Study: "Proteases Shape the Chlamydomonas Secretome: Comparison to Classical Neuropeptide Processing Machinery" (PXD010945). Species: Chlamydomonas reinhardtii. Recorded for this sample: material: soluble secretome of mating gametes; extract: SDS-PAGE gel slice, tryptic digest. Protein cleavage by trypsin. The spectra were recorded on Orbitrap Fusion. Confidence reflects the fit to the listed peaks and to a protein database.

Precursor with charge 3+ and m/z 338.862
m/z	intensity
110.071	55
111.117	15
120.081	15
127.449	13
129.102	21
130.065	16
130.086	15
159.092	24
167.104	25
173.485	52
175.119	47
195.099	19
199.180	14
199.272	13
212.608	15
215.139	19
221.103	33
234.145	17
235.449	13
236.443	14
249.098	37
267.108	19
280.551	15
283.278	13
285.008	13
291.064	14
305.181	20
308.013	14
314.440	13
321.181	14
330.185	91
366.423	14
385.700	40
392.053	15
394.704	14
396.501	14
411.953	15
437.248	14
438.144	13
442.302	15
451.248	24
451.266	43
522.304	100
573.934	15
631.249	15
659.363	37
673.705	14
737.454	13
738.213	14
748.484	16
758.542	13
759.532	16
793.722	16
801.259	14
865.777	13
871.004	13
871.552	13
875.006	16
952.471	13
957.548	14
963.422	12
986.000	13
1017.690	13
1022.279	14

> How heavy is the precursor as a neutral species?
The value is 1013.564 Da, the product of (m/z − 1.00728) and 3.

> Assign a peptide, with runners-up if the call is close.
1) LLEHAYLR | 99%

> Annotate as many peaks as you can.
110.071 imm(H), 175.119 y1+, 199.180 a2+, 330.185 y5++, 385.700 y6-H2O++, 394.704 y6++, 451.248 y7++, 451.266 y3+, 522.304 y4+, 659.363 y5+